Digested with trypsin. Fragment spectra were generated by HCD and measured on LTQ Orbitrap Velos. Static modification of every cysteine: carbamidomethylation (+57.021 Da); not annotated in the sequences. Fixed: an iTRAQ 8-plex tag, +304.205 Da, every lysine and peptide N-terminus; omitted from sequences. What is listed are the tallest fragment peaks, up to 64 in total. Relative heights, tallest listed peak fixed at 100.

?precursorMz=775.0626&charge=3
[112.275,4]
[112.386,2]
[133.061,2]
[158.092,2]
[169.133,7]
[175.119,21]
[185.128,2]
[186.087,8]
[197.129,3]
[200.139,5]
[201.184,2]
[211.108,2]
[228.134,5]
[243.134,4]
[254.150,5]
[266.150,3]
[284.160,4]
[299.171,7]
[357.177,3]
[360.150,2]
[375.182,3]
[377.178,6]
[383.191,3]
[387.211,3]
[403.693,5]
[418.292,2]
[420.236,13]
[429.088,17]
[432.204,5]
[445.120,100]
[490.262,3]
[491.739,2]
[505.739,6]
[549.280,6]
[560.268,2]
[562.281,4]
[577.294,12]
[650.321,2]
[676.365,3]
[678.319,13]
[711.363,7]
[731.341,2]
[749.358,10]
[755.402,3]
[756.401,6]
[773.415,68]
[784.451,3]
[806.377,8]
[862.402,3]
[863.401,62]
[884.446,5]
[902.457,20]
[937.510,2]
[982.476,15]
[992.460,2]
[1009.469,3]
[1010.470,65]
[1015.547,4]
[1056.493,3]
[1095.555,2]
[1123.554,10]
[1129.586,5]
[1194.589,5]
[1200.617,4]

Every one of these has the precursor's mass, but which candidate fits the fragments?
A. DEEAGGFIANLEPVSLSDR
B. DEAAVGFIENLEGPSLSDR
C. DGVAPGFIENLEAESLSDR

Option A. b and y ions matched in the spectrum: 20 for A, 7 for B and 5 for C.

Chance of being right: 99%
Fragment matches: y7 at 773.415, b7 at 1010.470, b6 at 863.401, y1 at 175.119, y8 at 902.457, a7 at 982.476, b3 at 678.319, b1 at 420.236, y5 at 577.294, b8 at 1123.554, b4 at 749.358, b5 at 806.377, int(AN) at 186.087, int(IAN) at 299.171, int(PV-CO) at 169.133, b2 at 549.280, y3 at 377.178, int(NL) at 228.134, y10 at 1129.586, int(NL-CO) at 200.139, y8-H2O at 884.446, b9 at 1194.589, y9 at 1015.547, int(PVS) at 284.160, y11 at 1200.617, int(LE) at 243.134, y6 at 676.365, y7-H2O at 755.402, int(PV) at 197.129, int(NLE) at 357.177, y4 at 490.262, y7++ at 387.211, int(PVS-H2O) at 266.150, y3-NH3 at 360.150, y1-NH3 at 158.092, b4-H2O at 731.341, int(IA) at 185.128, a3 at 650.321, b7-H2O at 992.460, y5-NH3 at 560.268, a8 at 1095.555